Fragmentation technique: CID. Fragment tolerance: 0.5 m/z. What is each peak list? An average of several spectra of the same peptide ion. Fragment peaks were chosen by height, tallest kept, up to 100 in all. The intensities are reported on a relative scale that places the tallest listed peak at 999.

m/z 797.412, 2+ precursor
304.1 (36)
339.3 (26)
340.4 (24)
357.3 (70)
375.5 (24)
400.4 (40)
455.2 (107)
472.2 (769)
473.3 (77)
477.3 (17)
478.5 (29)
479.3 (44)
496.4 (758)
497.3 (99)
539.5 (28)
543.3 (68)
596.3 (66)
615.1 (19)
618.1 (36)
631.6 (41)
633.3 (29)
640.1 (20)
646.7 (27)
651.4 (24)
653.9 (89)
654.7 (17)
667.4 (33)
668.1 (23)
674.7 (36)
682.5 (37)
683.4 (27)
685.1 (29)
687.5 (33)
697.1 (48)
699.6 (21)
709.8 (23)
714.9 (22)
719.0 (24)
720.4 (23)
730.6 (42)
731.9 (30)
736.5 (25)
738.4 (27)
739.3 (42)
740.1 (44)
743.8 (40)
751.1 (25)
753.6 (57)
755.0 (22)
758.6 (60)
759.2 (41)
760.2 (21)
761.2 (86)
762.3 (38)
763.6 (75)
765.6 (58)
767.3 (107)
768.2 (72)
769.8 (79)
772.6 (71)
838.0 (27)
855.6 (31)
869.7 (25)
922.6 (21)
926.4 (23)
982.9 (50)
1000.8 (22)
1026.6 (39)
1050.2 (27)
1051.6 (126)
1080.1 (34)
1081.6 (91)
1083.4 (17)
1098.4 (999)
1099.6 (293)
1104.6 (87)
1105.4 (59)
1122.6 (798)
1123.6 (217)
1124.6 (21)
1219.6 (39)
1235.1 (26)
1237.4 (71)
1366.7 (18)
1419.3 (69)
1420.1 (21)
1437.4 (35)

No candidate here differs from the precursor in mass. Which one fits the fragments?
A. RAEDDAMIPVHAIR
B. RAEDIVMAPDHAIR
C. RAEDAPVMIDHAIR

Result: C, RAEDAPVMIDHAIR.

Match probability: 0.99
Ions assigned: 496.4 [y4], 1051.6 [y9], 1122.6 [y10 +A], 1366.7 [y12 +ED], 357.3 [b3 +RAE], 472.2 [b4 +D], 543.3 [b5 +A], 739.3 [b7 +PV], 1098.4 [b10 +MID], 653.9 [b12(2+) +HA], 479.3 [y4-NH3], 1104.6 [y10-H2O], 1219.6 [y11-H2O], 339.3 [b3-H2O], 455.2 [b4-NH3], 1081.6 [b10-NH3], 473.3 [b4 M+1], 497.3 [y4 M+1], 1099.6 [b10 M+1], 1105.4 [y10-H2O M+1], 1123.6 [y10 M+1]